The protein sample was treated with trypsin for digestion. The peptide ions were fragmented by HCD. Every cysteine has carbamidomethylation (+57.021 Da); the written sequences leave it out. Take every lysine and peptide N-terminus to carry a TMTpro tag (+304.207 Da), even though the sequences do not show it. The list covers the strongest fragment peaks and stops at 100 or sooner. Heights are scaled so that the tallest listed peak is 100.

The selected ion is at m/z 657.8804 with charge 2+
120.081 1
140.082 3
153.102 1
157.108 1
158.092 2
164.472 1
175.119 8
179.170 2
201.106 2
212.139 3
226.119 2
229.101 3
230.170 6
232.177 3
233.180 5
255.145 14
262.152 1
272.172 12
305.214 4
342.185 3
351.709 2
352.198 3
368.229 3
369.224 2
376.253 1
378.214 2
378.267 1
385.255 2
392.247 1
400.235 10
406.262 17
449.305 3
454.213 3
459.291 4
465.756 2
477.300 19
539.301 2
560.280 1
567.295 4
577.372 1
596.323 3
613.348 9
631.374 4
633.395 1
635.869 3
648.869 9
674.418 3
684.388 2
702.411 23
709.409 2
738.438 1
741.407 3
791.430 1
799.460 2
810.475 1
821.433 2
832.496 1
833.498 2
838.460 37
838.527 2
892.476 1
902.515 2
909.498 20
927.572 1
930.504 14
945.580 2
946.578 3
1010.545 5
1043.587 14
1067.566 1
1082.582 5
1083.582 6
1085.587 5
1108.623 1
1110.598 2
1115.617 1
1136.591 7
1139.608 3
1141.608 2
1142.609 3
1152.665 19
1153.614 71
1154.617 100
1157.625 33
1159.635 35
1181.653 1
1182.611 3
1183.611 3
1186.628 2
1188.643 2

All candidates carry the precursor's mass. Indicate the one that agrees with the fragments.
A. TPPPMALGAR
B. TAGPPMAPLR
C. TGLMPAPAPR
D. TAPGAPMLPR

D
Count the b and y ions that match: 3 for A, 9 for B, 5 for C and 15 for D.

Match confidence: confident
Explained peaks: 157.108 y1-H2O | 158.092 y1-NH3 | 175.119 y1 | 226.119 internal-APG | 255.145 y2-NH3 | 272.172 y2 | 305.214 whole tag | 342.185 internal-PML | 368.229 y3-NH3 | 378.267 a1 | 385.255 y3 | 406.262 b1 | 449.305 a2 | 454.213 internal-PGAPM | 459.291 b2-H2O | 477.300 b2 | 567.295 internal-PGAPML | 596.323 y5-NH3 | 613.348 y5 | 631.374 b4 | 648.869 prec-H2O++ | 674.418 a5 | 684.388 y6 | 702.411 b5 | 741.407 y7 | 799.460 b6 | 821.433 y8-NH3 | 838.460 y8 | 892.476 y9-NH3 | 902.515 a7 | 909.498 y9 | 930.504 b7 | 1043.587 b8